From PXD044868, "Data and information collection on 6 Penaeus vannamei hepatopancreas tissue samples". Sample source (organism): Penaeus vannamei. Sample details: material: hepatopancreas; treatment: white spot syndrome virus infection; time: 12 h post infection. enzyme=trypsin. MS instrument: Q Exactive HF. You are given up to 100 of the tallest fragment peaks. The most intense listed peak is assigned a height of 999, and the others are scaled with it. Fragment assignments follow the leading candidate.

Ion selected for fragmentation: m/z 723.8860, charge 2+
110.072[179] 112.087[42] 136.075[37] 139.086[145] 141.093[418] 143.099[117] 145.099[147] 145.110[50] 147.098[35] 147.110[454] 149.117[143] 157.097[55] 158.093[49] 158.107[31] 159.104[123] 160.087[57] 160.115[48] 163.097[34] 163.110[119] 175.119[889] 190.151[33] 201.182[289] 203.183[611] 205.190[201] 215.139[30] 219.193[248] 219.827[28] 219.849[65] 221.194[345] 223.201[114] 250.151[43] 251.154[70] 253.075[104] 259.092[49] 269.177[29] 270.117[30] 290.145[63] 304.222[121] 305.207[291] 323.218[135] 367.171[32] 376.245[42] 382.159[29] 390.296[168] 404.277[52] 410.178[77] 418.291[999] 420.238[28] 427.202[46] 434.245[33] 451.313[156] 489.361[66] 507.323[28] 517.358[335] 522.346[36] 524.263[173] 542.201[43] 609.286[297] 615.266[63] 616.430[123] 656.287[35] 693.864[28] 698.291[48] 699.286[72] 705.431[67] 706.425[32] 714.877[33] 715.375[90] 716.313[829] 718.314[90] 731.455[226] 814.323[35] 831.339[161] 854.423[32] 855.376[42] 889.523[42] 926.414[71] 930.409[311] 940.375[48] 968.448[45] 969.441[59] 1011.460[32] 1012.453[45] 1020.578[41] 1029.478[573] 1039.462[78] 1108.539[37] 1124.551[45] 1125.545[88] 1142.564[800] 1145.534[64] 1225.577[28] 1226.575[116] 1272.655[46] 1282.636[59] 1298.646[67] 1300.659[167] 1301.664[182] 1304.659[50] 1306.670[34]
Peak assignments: 110.072 imm H | 112.087 imm R-NH3 | 158.093 y(1)-NH3+ | 175.119 y(1)+ | 290.145 y(2)+ | 390.296 a(1)+ | 410.178 y(3)-NH3+ | 418.291 b(1)+ | 427.202 y(3)+ | 489.361 a(2)+ | 517.358 b(2)+ | 615.266 y(5)+ | 616.430 b(3)+ | 698.291 y(6)-H2O+ | 699.286 y(6)-NH3+ | 714.877 prec-H2O++ | 715.375 prec-NH3++ | 716.313 y(6)+ | 731.455 b(4)+ | 814.323 y(7)-NH3+ | 831.339 y(7)+ | 889.523 b(6)+ | 930.409 y(8)+ | 1011.460 y(9)-H2O+ | 1012.453 y(9)-NH3+ | 1020.578 b(7)+ | 1029.478 y(9)+ | 1272.655 b(9)+
Peptide: (itraq8)-LVVDTGMHDR
Confidence in the match: 0.99
Error: -2.0 ppm | Share of listed intensity explained: 41% | Bonds covered: 9 of 9 | Source protein: DUF885 domain-containing protein (C7M84_006195, A0A423TFI1) | Order taken from the database: none